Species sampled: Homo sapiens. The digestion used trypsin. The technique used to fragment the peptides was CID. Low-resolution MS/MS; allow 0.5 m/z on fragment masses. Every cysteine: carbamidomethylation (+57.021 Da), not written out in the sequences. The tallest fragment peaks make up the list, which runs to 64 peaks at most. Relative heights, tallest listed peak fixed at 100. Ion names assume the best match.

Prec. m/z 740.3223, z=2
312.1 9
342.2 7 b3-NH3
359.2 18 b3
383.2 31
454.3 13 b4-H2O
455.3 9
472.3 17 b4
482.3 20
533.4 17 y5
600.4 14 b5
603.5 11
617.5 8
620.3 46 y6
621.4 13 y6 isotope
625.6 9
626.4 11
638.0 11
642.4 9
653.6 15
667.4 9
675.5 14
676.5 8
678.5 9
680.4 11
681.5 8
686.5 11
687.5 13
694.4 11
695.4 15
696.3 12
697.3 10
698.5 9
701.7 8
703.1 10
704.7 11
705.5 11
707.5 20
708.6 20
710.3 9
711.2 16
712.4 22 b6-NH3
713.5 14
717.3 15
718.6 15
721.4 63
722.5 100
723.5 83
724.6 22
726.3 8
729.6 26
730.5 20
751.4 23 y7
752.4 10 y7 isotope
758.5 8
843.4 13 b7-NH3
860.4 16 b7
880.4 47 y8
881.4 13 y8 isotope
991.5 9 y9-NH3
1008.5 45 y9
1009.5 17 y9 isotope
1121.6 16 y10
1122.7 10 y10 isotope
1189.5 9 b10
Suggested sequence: DNELQEMSNQGSK, 0.99
Modifications: none | Chemical formula: C57H94N18O26S | Bond coverage: 7 of 12 | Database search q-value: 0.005 | Source protein: Clusterin (CLU, P10909) | Protein positions: 28-40 | Organism: Homo sapiens | Measured neutral mass: 1478.630 Da | Specificity: one end was not made by the enzyme